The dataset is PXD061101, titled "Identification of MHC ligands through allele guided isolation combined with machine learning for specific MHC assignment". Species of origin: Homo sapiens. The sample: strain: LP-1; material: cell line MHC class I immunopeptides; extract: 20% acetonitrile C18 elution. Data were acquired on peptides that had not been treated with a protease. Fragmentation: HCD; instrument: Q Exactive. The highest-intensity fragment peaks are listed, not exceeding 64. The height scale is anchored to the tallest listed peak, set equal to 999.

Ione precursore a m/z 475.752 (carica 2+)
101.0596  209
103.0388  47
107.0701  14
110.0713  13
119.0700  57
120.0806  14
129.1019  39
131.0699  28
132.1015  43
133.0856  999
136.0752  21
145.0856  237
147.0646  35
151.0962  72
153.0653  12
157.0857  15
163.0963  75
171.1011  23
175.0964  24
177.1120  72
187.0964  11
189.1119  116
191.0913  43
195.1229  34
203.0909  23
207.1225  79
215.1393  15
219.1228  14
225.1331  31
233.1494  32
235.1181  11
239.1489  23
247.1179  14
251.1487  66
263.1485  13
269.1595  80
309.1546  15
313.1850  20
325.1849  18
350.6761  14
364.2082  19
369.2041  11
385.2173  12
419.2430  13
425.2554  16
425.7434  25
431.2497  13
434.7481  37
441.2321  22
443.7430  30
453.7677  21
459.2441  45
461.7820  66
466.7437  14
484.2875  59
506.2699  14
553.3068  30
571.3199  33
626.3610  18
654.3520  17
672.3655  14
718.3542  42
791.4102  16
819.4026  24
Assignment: DRIVSM(+15.99)TL
Assignment confidence: fairly high, 90%
Chemical formula: C39H71N11O14S | Measured neutral mass: 949.489 Da | Residues the ladder does not order: D1-I3
Labelled peaks:
132.1015	y1 +L
233.1494	y2 +T
385.2173	b3 +DRI
484.2875	b4 +V
571.3199	b5 +S
718.3542	b6 +M(+15.99)
819.4026	b7 +T
215.1393	y2-H2O
553.3068	b5-H2O
654.3520	b6-CH4SO
350.6761	b6-H2O++
791.4102	a7
466.7437	parent-H2O++